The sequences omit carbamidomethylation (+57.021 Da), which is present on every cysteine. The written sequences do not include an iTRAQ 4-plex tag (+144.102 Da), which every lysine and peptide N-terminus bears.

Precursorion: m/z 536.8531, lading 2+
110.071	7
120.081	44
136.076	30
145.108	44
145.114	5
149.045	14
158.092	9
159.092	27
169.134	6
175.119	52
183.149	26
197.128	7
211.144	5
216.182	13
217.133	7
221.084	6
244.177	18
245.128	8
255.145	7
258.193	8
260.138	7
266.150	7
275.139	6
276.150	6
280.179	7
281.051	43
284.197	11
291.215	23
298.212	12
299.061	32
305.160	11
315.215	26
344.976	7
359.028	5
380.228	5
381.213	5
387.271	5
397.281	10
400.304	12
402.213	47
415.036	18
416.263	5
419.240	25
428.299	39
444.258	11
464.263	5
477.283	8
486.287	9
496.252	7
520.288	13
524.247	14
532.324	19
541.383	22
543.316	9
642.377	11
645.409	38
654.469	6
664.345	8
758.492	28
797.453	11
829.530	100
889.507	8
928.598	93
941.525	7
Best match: VAIIIPFR, probability 95%
Modified residues: only the fixed ones | Formula: C50[13C]3H89N12[15N]O10 | Theoretical neutral mass: 1071.6926 Da | Precursor error: -0.9 ppm | Explained intensity: 53% | Neutral mass: 1071.692 Da | Stretches of unproven order: P6-F7
Fragment assignments: y7 (829.530) | y1 (175.119) | y3-NH3 (402.213) | imm F (120.081) | tag ion (145.108) | b3 (428.299) | y5 (645.409) | y6 (758.492) | b2 (315.215) | internal IP-CO (183.149) | y3 (419.240) | b4 (541.383) | y4 (532.324) | b1 (244.177) | a1 (216.182) | internal AII (298.212) | a3 (400.304) | y2-NH3 (305.160) | y1-NH3 (158.092) | internal PF (245.128) | internal PF-CO (217.133) | b5 (654.469) | internal IP (211.144)

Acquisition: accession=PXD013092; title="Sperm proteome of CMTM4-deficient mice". The biological material was derived from Mus musculus. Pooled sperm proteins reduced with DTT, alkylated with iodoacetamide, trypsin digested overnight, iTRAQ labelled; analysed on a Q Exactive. Conditions of this sample: material: sperm; itraq mix: Cmtm4 knockout and wild type. For digestion, trypsin was used. The instrument in this experiment was Q Exactive.